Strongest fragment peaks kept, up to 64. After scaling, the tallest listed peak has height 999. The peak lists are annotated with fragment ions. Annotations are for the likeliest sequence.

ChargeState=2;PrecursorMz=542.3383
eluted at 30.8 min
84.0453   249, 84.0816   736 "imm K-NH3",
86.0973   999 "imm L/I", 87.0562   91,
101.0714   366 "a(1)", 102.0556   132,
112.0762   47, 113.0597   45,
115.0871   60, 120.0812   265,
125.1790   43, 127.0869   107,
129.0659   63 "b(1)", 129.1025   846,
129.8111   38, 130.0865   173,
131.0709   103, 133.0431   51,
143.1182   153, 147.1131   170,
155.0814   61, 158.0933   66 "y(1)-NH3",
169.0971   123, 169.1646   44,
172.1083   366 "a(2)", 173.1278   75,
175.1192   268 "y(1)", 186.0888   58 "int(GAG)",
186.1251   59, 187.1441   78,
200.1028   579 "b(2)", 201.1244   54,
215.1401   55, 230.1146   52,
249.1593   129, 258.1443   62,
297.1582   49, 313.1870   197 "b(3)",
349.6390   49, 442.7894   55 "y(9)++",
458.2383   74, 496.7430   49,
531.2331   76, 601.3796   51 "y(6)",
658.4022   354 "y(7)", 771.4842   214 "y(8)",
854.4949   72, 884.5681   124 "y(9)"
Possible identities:
1. [+57.0215]-AALLGAGGLKR - more likely than not

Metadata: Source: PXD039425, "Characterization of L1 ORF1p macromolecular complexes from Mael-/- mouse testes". Organism: Mus musculus. Recorded for this sample: strain: C57BL/6; material: testis extract; genotype: Mael knockout; time: 3 months of age; treatment: anti-ORF1p immunoprecipitation; extract: 300 mM KCl wash; rnase treatment: none. The proteins underwent trypsin digestion. Fragmentation: HCD; instrument: Q Exactive.